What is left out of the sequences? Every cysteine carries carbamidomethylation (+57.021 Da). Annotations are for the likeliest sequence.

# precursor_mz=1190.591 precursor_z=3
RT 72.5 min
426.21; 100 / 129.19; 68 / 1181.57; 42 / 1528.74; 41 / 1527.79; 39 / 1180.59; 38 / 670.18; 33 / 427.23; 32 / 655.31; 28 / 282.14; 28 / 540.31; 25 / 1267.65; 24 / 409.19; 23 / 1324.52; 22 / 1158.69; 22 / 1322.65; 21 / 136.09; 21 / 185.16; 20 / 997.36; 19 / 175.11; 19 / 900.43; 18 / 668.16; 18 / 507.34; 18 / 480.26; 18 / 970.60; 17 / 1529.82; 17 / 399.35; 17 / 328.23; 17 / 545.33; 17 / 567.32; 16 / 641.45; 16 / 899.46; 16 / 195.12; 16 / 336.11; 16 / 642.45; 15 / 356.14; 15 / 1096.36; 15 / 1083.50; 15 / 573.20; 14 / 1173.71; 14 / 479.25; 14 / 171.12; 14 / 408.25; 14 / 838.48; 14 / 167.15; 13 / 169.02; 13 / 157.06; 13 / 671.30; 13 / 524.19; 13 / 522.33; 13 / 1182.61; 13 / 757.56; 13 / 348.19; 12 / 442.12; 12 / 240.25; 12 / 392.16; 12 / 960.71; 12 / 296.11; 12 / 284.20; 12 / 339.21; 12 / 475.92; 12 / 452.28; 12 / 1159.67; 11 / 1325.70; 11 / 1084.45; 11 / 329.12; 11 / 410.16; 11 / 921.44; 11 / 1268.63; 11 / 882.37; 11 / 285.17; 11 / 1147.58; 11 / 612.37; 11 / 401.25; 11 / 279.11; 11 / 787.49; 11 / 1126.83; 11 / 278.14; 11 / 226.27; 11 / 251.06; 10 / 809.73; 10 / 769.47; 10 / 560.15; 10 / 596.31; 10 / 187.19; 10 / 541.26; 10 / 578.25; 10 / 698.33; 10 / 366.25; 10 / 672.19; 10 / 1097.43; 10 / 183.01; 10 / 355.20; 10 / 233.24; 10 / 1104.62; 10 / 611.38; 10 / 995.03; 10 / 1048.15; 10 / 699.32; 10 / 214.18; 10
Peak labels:
175.11 y1 +R
426.21 y4 +PPG
278.14 y5++ +E
612.37 y6 +G
699.32 y7 +S
899.46 y9 +SL
970.60 y10 +A
1083.50 y11 +L
1180.59 y12 +P
1267.65 y13 +S
1527.79 y15 +PY
995.03 y19++
1158.69 y22++ +VLD
1322.65 y25++ +PDD
171.12 b2 +VA
355.20 b4 +SP
452.28 b5 +P
596.31 b7 +SG
157.06 y1-H2O
408.25 y4-H2O
409.19 y4-NH3
578.25 b7-H2O
136.09 imm(Y)
427.23 y4 iso1
1084.45 y11 iso1
1268.63 y13 iso1
1528.74 y15 iso1
Match: VASPPSGPAYPDDVLDYGLKPYSPLASLSGEPPGR
ID confidence: confident, 99%
Mods: none
Elemental formula: C162H245N39O52
Monoisotopic mass: 3568.7726 Da
Matched intensity: 34%
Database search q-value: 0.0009
Species: Homo sapiens

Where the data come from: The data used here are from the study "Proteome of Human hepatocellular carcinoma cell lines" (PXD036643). The sample was prepared from Homo sapiens. Sample details: run type: fraction series; strain: HCCLM3; material: cultured cells; health: hepatocellular carcinoma; medium: DMEM with 10% fetal bovine serum; extract: whole-cell lysate tryptic peptides, high-pH reversed-phase fractionated; fraction: 6. Proteolysis: trypsin. Instrument: Q Exactive HF; fragmentation: HCD. Fragment masses are of low resolution, good to about 0.5 m/z.